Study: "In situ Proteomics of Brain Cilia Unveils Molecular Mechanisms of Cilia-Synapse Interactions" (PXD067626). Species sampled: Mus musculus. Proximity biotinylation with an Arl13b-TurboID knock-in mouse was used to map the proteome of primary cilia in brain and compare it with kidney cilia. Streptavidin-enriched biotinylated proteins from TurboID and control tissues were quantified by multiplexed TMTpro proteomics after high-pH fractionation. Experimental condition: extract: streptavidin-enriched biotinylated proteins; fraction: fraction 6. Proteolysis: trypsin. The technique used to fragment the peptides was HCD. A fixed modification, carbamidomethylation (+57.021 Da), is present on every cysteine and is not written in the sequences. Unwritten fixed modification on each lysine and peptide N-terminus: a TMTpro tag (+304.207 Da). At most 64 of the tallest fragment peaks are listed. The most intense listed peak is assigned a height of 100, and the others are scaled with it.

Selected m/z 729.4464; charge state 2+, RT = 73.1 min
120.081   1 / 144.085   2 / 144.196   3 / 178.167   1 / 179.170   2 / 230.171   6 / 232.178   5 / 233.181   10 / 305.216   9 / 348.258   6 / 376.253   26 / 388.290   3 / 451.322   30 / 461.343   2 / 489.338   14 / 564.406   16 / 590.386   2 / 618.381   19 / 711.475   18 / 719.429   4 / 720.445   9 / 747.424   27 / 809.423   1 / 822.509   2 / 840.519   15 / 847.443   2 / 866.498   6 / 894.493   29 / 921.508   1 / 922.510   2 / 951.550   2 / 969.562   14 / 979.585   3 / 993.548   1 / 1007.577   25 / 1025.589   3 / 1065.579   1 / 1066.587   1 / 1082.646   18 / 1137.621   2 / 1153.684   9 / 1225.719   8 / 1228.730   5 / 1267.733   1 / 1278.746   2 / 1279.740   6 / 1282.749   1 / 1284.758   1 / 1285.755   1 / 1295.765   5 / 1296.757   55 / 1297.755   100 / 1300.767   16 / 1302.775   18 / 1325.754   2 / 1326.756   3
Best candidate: ALEEFLK, 45%; or LAEEFLK, 30%
Marked peaks (best match): F immonium (120.081), intact tag (305.216), a1 (348.258), b1 (376.253), y1 (451.322), a2 (461.343), b2 (489.338), y2 (564.406), a3 (590.386), b3 (618.381), y3 (711.475), a4 (719.429), p-H2O++ (720.445), b4 (747.424), y4-H2O (822.509), y4 (840.519), a5 (866.498), b5 (894.493), y5-H2O (951.550), y5 (969.562), a6 (979.585), b6 (1007.577), y6 (1082.646)